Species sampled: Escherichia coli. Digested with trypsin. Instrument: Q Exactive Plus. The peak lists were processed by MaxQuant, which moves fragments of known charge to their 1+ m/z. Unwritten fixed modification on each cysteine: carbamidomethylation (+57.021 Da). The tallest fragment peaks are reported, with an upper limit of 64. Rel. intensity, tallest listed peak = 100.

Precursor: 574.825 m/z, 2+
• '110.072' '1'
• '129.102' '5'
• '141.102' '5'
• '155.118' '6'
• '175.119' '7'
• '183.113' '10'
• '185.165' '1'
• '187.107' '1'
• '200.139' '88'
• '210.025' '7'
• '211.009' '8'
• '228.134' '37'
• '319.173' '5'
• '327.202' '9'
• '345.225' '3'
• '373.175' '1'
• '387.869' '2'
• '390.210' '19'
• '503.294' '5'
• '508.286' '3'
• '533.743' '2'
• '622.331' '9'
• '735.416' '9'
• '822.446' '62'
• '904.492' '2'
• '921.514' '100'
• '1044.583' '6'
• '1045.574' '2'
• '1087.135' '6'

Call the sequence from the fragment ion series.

The precursor ion (m/z 574.825, charge 2+) has a neutral mass of 1147.635 Da.

y series, C-terminal residue first, counted from water plus a proton (19.018):
y1 175.119: +156.101 = R
y3 345.225: +170.106 = perhaps A + V, or G + L/I (order unknown)
y4 508.286: +163.061 = Y
y5 622.331: +114.045 = N
y6 735.416: +113.085 = L/I
y7 822.446: +87.030 = S
y8 921.514: +99.068 = V
The whole peptide (MH+) lies 227.13 above the last y ion, matching perhaps A + R, or L/I + N, or Q + V (order unknown)

Start at 1.007 (a proton) and follow the b series from the N-terminus:
b2 228.134: +227.127 = perhaps A + R, or L/I + N, or Q + V (order unknown)
b3 327.202: +99.068 = V

Together the steps give [gap 227.127]VSLNY[gap 170.106]R, with each open stretch written as its mass. Leu and Ile weigh the same, so both are written L.

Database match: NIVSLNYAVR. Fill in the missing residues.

227.127 Da is NI, whose residues add up to 227.127.
170.106 Da is AV, whose residues add up to 170.106.
The peptide's calculated mass is 1147.635 Da.

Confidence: 0.99
Interpreted peaks:
921.51,y8
200.14,a2
822.45,y7
228.13,b2
735.42,y6
622.33,y5
327.20,b3
175.12,y1
508.29,y4
345.23,y3
904.49,y8-NH3
187.11,internal-VS